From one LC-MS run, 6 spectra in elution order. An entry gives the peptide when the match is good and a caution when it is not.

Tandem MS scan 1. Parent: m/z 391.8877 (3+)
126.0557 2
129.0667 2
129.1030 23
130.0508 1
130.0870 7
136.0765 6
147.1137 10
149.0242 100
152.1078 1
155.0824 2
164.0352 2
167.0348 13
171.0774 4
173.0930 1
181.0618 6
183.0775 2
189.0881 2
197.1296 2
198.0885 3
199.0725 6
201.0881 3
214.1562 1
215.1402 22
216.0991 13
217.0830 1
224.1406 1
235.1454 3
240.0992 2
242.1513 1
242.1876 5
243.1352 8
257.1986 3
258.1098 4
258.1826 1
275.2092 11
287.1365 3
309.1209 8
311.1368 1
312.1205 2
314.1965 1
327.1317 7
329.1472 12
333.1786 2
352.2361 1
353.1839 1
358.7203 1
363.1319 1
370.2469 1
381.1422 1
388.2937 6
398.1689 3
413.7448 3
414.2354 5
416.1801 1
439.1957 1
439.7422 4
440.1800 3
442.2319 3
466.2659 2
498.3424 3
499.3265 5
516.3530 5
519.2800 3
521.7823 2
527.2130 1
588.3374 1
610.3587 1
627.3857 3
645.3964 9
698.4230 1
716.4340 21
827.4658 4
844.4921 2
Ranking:
1. LESQAEQLKK (0.99)
Fragment matches: [(129.10, "y1-H2O"), (215.14, "a2"), (716.43, "y6"), (329.15, "internal QAE"), (275.21, "y2"), (147.11, "y1"), (645.40, "y5"), (243.14, "b2"), (130.09, "y1-NH3"), (388.29, "y3"), (414.24, "y7-NH3++"), (516.35, "y4"), (499.33, "y4-NH3"), (827.47, "y7-NH3"), (627.39, "y5-H2O"), (413.74, "y7-H2O++"), (442.23, "internal AEQL"), (257.20, "y2-H2O"), (498.34, "y4-H2O"), (287.14, "internal SQA"), (466.27, "y8++"), (844.49, "y7"), (521.78, "y9-H2O++"), (416.18, "internal ESQA"), (698.42, "y6-H2O"), (358.72, "y6++"), (258.18, "y2-NH3"), (370.25, "internal QLK"), (314.20, "y5-H2O++"), (311.14, "internal QAE-H2O")]

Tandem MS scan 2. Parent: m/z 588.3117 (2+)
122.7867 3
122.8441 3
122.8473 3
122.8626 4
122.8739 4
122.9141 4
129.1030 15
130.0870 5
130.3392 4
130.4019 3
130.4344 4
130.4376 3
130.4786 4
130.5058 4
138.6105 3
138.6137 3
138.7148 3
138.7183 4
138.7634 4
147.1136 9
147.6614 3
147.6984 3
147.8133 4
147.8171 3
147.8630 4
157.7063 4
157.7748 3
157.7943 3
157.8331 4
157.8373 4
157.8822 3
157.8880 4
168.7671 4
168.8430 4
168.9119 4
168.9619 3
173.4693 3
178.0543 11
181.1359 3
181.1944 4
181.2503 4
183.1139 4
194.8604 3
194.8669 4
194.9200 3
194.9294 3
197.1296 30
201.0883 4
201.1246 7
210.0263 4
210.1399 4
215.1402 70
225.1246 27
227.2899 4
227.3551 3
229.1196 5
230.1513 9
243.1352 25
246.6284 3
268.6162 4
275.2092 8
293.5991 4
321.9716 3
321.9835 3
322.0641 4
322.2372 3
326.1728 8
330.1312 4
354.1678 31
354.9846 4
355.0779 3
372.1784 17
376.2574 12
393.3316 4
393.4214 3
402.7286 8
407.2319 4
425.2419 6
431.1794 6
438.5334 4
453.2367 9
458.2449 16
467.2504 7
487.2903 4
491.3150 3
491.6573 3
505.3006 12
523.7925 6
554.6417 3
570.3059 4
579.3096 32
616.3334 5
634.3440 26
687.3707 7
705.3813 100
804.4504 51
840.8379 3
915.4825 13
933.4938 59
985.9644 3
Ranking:
1. ELEVAEETKK (0.99)
Fragment matches: [(705.38, "y6"), (215.14, "a2"), (933.49, "y8"), (804.45, "y7"), (579.31, "precursor-H2O++"), (354.17, "b3-H2O"), (225.12, "b2-H2O"), (634.34, "y5"), (243.14, "b2"), (372.18, "b3"), (458.24, "y8-H2O++"), (129.10, "y1-H2O"), (915.48, "y8-H2O"), (376.26, "y3"), (505.30, "y4"), (230.15, "internal TK"), (453.24, "b4-H2O"), (147.11, "y1"), (402.73, "y7++"), (275.21, "y2"), (201.12, "internal EV-CO"), (687.37, "y6-H2O"), (467.25, "y8++"), (523.79, "y9++"), (431.18, "internal AEET"), (616.33, "y5-H2O"), (130.09, "y1-NH3"), (229.12, "internal EV"), (330.13, "internal AEE"), (201.09, "internal AE"), (487.29, "y4-H2O")]

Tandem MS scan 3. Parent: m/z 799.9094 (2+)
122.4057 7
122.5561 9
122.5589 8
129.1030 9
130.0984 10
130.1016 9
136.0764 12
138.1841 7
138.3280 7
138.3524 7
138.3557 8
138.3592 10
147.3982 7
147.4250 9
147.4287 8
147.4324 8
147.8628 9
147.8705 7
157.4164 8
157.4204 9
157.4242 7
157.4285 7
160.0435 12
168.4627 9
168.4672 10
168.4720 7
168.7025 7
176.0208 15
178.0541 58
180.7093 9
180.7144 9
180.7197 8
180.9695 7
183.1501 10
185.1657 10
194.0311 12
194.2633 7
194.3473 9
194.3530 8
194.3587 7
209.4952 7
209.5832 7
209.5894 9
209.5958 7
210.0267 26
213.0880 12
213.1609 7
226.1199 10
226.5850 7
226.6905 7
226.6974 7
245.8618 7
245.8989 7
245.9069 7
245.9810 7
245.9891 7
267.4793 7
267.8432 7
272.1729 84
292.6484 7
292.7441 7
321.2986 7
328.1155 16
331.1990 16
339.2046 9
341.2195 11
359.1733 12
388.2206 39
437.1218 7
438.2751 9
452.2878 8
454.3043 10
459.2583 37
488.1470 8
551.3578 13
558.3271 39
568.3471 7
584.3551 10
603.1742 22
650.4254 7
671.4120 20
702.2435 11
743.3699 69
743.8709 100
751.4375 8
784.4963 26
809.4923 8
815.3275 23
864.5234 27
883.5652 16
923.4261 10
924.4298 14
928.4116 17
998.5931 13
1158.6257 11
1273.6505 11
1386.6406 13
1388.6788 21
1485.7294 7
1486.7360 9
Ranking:
1. IPDDC[+57.0215]DVLIVAGPSK (0.99)
Fragment matches: [(743.87, "y14++ M+1"), (743.37, "y14++"), (388.22, "y4"), (558.33, "y6"), (459.26, "y5"), (784.50, "y8"), (815.33, "b7"), (603.17, "internal PDDC[+57.0215]D"), (1388.68, "y13"), (671.41, "y7"), (928.41, "b8"), (328.12, "internal PDD"), (331.20, "y3"), (883.57, "y9"), (998.59, "y10"), (702.24, "internal PDDC[+57.0215]DV"), (1273.65, "y12"), (341.22, "internal IVAG"), (1158.63, "y11"), (183.15, "a2"), (226.12, "internal AGP"), (1486.74, "y14 M+1"), (129.10, "y1-H2O"), (488.15, "internal PDDC[+57.0215]"), (1485.73, "y14")]

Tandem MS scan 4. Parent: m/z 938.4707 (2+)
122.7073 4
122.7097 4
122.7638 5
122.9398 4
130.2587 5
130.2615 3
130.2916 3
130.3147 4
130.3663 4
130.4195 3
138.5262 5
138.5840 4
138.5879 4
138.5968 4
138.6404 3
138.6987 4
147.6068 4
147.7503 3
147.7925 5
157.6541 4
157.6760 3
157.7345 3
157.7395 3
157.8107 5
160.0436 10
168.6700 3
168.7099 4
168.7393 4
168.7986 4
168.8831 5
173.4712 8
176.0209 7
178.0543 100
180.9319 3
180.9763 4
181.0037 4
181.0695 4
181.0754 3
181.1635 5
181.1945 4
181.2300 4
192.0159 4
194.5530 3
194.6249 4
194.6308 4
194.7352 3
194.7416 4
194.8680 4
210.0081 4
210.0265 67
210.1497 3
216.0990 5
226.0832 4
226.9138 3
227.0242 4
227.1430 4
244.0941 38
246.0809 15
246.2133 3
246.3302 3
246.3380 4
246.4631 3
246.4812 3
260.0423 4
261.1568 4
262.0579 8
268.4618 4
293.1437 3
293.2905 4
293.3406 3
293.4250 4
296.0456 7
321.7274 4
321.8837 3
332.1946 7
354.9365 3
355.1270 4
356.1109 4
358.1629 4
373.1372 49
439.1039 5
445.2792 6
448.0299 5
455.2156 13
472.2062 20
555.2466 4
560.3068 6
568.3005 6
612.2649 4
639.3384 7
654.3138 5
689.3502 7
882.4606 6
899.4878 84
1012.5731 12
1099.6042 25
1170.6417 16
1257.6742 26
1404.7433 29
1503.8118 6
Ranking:
1. NEEVFSASIPIEDIANK (0.99)
Fragment matches: [(899.49, "y8"), (373.14, "b3"), (244.09, "b2"), (1404.74, "y13"), (1257.67, "y12"), (1099.60, "y10"), (472.21, "b4"), (1170.64, "y11"), (455.22, "internal PIED"), (1012.57, "y9"), (689.35, "y6"), (332.19, "y3"), (639.34, "internal PIEDIA"), (882.46, "y8-NH3"), (568.30, "internal PIEDI"), (560.31, "y5"), (1503.81, "y14"), (445.28, "y4"), (216.10, "a2"), (358.16, "internal EEV"), (226.08, "b2-H2O"), (261.16, "y2"), (356.11, "b3-NH3"), (355.13, "b3-H2O")]

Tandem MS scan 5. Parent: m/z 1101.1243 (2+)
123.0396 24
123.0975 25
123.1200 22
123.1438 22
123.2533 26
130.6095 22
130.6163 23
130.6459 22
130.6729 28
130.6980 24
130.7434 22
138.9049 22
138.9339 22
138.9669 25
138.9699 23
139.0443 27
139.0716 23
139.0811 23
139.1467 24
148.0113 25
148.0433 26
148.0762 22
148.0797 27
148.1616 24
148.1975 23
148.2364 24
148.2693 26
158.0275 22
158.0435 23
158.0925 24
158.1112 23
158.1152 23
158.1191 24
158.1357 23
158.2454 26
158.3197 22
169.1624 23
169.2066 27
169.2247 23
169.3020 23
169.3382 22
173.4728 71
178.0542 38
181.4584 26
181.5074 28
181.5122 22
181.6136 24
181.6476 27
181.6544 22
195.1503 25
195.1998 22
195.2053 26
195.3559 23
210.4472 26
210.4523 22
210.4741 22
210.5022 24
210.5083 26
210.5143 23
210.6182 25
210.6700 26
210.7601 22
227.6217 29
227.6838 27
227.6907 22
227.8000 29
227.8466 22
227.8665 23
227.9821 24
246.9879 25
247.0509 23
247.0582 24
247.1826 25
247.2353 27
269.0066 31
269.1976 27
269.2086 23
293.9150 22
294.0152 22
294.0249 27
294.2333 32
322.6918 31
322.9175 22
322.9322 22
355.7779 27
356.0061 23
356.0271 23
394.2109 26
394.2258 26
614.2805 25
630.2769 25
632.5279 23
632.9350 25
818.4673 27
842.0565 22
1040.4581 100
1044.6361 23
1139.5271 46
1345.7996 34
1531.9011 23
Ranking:
1. TALQNAASVSTLLLTTDAIIGK (0.60)
2. other (0.40)
Fragment matches: [(1345.80, "y13"), (818.47, "y8"), (1044.64, "y10"), (1531.90, "y15")]

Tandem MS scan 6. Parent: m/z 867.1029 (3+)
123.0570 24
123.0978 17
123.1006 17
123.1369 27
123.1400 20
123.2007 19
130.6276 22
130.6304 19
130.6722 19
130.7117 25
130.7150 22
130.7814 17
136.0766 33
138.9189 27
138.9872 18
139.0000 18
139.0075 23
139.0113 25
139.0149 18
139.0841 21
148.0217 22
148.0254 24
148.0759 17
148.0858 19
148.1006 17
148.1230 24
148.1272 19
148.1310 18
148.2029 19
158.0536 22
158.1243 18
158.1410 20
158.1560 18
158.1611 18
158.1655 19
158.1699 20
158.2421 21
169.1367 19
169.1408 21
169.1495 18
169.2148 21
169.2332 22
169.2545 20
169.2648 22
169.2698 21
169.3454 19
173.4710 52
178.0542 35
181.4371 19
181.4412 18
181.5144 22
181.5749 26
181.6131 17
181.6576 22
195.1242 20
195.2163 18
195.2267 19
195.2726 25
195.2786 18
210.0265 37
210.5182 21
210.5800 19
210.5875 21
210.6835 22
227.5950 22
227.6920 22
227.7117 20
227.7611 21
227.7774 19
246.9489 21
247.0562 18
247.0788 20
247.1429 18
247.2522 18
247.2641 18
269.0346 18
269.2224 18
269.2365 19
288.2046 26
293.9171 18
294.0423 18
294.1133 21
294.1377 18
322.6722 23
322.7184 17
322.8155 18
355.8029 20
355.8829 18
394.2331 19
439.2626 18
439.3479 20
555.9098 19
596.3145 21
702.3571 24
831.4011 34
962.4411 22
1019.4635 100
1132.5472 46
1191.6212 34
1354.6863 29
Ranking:
1. ATPLLGHEGPFAYILGMEANNDIR (0.90)
Fragment matches: [(1019.46, "y9"), (1132.55, "y10"), (831.40, "y7"), (1191.62, "b12"), (136.08, "Y immonium"), (1354.69, "b13"), (288.20, "y2"), (702.36, "y6"), (962.44, "y8"), (596.31, "b12++")]

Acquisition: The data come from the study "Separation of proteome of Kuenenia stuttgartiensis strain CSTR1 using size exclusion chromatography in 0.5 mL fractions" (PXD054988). This one is from Candidatus Kuenenia stuttgartensis. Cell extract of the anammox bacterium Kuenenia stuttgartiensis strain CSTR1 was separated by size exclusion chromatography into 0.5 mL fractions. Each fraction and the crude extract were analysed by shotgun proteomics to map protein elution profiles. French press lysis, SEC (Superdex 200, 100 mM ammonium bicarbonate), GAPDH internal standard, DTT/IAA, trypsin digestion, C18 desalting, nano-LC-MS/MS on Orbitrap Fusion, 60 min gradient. Sample conditions: run type: fraction series; strain: CSTR1; material: cell extract; extract: size exclusion fraction F4 (0.5 mL); fraction: F4. Peptides were generated by digestion with trypsin. MS2 spectra: HCD, acquired on Orbitrap Fusion.